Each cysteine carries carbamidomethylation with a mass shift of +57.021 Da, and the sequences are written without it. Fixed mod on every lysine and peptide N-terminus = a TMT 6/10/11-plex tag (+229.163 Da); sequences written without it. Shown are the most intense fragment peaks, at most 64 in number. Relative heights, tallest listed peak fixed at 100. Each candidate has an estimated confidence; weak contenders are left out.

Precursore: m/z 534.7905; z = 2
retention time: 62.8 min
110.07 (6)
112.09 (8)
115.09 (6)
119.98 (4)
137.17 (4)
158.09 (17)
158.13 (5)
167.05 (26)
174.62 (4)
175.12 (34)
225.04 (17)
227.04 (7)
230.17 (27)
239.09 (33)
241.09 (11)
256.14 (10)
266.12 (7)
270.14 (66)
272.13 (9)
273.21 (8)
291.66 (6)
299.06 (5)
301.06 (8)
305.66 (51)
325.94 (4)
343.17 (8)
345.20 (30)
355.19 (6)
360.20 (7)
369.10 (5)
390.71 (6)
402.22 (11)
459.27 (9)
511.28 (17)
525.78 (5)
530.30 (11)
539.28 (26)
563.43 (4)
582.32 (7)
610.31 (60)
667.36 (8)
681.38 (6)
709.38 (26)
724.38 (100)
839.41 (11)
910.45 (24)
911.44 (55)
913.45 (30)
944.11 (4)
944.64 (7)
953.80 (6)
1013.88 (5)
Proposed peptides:
* DGHAVAGGR, 0.99
Modifications: only the fixed ones | Molecular formula: C41[13C]4H74N15[15N]O14 | Explained intensity: 57% | Bond coverage: 7 of 8 | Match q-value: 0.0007 | Protein: Uncharacterized protein (CHLRE_16g685573v5, A8JBB0) | Organism: Chlamydomonas reinhardtii | Neutral mass: 1067.566 Da | Stretches of unproven order: none
Labelled peaks:
* 110.07 = Imm-H
* 112.09 = Imm-R-NH3
* 158.09 = y1-NH3
* 175.12 = y1
* 230.17 = whole tag
* 266.12 = internal GHA
* 272.13 = y3-NH3
* 305.66 = b4(2+)
* 343.17 = y4-NH3
* 345.20 = b1
* 355.19 = b5(2+)
* 360.20 = y4
* 390.71 = b6(2+)
* 402.22 = b2
* 459.27 = y5
* 511.28 = a3
* 525.78 = parent-H2O(2+)
* 530.30 = y6
* 539.28 = b3
* 582.32 = a4
* 610.31 = b4
* 667.36 = y7
* 681.38 = a5
* 709.38 = b5
* 724.38 = y8

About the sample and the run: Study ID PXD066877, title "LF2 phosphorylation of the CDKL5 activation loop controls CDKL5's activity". The sample was sourced from Chlamydomonas reinhardtii. Experimental condition: method: TMT 6-plex, Q Exactive Plus. enzyme=trypsin. Fragmentation: HCD.